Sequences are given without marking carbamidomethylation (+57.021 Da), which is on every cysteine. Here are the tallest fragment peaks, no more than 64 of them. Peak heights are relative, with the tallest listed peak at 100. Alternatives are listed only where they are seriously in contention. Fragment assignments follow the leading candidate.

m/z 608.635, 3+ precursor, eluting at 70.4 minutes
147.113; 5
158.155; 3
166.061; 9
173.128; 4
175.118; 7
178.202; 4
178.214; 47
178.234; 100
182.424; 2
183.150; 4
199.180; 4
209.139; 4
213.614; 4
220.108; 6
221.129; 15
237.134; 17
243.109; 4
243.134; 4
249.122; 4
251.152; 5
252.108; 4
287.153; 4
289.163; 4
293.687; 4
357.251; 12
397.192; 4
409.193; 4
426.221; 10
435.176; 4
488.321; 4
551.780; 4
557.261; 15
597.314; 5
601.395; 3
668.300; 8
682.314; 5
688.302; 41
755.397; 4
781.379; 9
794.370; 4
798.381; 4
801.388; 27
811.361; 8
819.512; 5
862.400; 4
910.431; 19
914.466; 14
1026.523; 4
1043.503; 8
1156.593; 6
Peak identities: y1+ (175.118); y2+ (289.163); y3+ (426.221); y3++ (213.614); y4+ (557.261); y5+ (688.302); y6+ (801.388); y7+ (914.466); y8+ (1043.503); y9+ (1156.593); y13++ (794.370); b2+ (237.134); b6+ (668.300); b7+ (781.379); b8+ (910.431); y3-NH3+ (409.193); a2+ (209.139); EL internal (243.134); HN internal (252.108)
Call: VHNTSELELLMMHNR, probability 0.99
Monoisotopic mass: 1822.8818 Da
Matched intensity: 42%
Backbone bonds with an ion: 10 of 14
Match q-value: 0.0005
Observed mass: 1822.883 Da
Cleavage: one end was not made by the enzyme
Order not fixed by the main ion series: V1-H2, N3-E6

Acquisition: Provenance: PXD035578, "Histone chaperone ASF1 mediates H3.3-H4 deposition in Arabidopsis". The sample was taken from Arabidopsis thaliana. Experimental condition: strain: Col-0; method: IP-MS, 140 min gradient, Orbitrap. Enzyme used for proteolysis: trypsin. The method of fragmentation was HCD.